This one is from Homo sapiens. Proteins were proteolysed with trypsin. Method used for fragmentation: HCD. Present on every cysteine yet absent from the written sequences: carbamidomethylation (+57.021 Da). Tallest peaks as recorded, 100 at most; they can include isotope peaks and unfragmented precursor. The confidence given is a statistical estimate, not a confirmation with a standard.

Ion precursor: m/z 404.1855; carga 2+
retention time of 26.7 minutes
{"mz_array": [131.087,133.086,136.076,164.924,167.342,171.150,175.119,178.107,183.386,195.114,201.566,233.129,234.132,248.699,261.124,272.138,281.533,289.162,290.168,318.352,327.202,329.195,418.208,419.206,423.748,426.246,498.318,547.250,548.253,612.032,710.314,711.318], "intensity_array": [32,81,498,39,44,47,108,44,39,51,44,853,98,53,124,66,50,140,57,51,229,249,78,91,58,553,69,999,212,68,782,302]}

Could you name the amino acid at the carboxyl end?
Arginine (R).

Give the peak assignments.
175.119 [y1 +R]; 289.162 [y2 +N]; 418.208 [y3 +E]; 547.250 [y4 +E]; 710.314 [y5 +Y]; 261.124 [b2 +PY]; 272.138 [y2-NH3]; 233.129 [a2]; 136.076 [imm(Y)]; 234.132 [a2 M+1]; 290.168 [y2 M+1]; 548.253 [y4 M+1]; 711.318 [y5 M+1]

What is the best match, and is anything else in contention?
PYEENR
Chance of being right: 0.99

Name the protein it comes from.
Heterogeneous nuclear ribonucleoprotein U-like protein 1 (HNRNPUL1, Q9BUJ2), residues 174 to 179; it is shared, with other genes numbering 1.

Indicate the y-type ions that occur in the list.
y1, y2, y3, y4 and y5.